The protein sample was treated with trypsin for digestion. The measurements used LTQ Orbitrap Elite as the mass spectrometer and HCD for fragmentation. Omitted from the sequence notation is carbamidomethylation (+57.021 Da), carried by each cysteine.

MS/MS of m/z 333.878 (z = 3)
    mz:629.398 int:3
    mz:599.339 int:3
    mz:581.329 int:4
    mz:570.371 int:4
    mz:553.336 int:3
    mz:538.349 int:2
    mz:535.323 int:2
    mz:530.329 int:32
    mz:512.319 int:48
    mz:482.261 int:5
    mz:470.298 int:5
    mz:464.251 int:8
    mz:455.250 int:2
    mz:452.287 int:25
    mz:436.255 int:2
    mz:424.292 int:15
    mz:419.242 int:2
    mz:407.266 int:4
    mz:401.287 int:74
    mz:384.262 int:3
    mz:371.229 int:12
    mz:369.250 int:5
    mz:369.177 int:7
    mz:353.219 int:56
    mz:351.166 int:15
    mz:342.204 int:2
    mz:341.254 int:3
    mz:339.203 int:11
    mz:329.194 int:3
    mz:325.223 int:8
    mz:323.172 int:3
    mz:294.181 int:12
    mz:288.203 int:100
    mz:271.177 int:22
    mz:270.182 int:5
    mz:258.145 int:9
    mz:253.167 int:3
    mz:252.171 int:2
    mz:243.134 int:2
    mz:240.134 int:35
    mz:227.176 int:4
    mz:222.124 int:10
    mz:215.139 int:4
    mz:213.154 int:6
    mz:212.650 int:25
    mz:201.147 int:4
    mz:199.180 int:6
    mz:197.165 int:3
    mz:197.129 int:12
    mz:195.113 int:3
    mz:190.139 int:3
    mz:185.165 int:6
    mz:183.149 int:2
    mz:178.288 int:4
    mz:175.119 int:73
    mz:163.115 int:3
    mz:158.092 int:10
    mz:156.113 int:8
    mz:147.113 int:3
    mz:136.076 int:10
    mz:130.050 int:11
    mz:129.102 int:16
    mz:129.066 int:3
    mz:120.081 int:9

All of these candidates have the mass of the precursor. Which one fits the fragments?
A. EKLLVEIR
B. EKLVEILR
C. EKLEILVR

Option: B; peptide: EKLVEILR. How many b and y ions does each candidate match? 5 for A, 10 for B and 4 for C.

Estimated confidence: 99%
Peak assignments: 158.09 -> y(1)-NH3; 175.12 -> y(1); 199.18 -> internal-IL-CO; 201.15 -> y(3) 2+; 215.14 -> internal-EI-CO; 227.18 -> internal-IL; 240.13 -> b(2)-H2O; 243.13 -> internal-EI; 258.15 -> b(2); 271.18 -> y(2)-NH3; 288.20 -> y(2); 341.25 -> internal-KLV; 342.20 -> internal-LVE; 353.22 -> b(3)-H2O; 371.23 -> b(3); 384.26 -> y(3)-NH3; 401.29 -> y(3); 452.29 -> b(4)-H2O; 470.30 -> b(4); 512.32 -> y(4)-H2O; 530.33 -> y(4); 581.33 -> b(5)-H2O; 599.34 -> b(5); 629.40 -> y(5)